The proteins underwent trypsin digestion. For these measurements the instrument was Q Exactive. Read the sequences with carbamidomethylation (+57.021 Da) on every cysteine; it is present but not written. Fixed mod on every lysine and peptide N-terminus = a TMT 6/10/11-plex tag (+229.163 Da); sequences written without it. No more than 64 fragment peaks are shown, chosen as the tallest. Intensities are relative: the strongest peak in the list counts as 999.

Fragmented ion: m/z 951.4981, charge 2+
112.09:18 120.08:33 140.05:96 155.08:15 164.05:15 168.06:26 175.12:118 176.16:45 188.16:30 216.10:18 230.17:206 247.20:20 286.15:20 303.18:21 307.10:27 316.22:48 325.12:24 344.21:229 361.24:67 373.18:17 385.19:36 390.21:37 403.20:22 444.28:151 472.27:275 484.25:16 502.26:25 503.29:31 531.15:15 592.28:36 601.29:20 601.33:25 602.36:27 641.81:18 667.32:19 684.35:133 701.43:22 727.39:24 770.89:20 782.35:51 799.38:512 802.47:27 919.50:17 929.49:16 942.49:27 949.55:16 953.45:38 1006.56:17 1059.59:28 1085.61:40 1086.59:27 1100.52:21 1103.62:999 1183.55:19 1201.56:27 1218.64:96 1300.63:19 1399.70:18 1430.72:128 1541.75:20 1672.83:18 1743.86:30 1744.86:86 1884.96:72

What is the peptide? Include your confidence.
- NQPDDPGFTVVLSQR, 0.99

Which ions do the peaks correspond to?
112.09 [Imm-R-NH3], 120.08 [Imm-F], 155.08 [internal-PG], 175.12 [y1], 216.10 [internal-SQ], 230.17 [cleaved tag], 286.15 [y2-NH3], 303.18 [y2], 316.22 [a1], 344.21 [b1], 373.18 [y3-NH3], 390.21 [y3], 403.20 [internal-PGFT], 444.28 [a2], 472.27 [b2], 502.26 [internal-PGFTV], 503.29 [y4], 601.33 [internal-PGFTVV], 602.36 [y5], 667.32 [b4-NH3], 684.35 [b4], 701.43 [y6], 770.89 [y14-H2O(2+)], 782.35 [b5-NH3], 799.38 [b5], 802.47 [y7], 942.49 [p-H2O(2+)], 949.55 [y8], 953.45 [b7], 1006.56 [y9], 1085.61 [y10-H2O], 1086.59 [y10-NH3], 1100.52 [b8], 1103.62 [y10], 1183.55 [b9-H2O], 1201.56 [b9], 1218.64 [y11], 1300.63 [b10], 1399.70 [b11], 1430.72 [y13], 1541.75 [y14-NH3]